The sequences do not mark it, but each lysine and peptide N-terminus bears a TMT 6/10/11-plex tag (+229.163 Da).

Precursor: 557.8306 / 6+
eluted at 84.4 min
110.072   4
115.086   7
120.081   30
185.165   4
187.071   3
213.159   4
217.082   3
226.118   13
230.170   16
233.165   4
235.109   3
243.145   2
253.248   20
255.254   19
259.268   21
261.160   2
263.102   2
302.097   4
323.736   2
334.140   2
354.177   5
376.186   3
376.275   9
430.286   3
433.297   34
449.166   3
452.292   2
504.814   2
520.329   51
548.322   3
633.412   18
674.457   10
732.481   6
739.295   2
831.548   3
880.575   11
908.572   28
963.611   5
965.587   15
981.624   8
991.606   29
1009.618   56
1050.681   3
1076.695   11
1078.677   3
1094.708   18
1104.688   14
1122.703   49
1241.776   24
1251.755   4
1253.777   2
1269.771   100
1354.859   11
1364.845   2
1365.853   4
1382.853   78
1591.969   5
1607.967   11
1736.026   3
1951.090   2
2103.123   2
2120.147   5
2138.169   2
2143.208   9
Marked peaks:
| m/z | ion |
|---|---|
| 110.072 | Imm-H |
| 120.081 | Imm-F |
| 185.165 | int(LV-CO) |
| 187.071 | int(DA) |
| 213.159 | int(LV) |
| 217.082 | int(TD) |
| 226.118 | int(PQ) |
| 230.170 | tag ion |
| 233.165 | int(IF-CO) |
| 235.109 | int(DF-CO) |
| 261.160 | int(IF) |
| 263.102 | int(DF) |
| 302.097 | int(DAD) |
| 334.140 | int(ADF) |
| 354.177 | int(PQQ) |
| 376.186 | int(DFI) |
| 376.275 | y1 |
| 433.297 | y2 |
| 449.166 | int(DADF) |
| 520.329 | y3 |
| 633.412 | y4 |
| 674.457 | b2 |
| 732.481 | y5 |
| 831.548 | y6 |
| 880.575 | a4 |
| 908.572 | b4 |
| 981.624 | a5 |
| 991.606 | b5-H2O |
| 1009.618 | b5 |
| 1094.708 | a6 |
| 1104.688 | b6-H2O |
| 1122.703 | b6 |
| 1241.776 | a7 |
| 1251.755 | b7-H2O |
| 1269.771 | b7 |
| 1354.859 | a8 |
| 1364.845 | b8-H2O |
| 1365.853 | b8-H2O+i |
| 1382.853 | b8 |
| 1607.967 | b10 |
| 1736.026 | b11 |
| 2120.147 | b15-H2O |
| 2138.169 | b15 |
Match: SKPHTIFLPQQTDADFILVVLSGK
Probability correct: 0.99
Other contenders: none close
Monoisotopic mass: 3340.9367 Da
Error: +1.0 ppm
Bonds covered: 15 of 23
Precursor neutral mass: 3340.940 Da

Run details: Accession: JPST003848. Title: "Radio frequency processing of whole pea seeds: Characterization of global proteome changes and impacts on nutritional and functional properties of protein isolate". The biological source of the sample is Lathyrus oleraceus subsp. oleraceus. Sample conditions: material: seed protein isolate. Proteolytic enzyme: trypsin. Acquired on Q Exactive.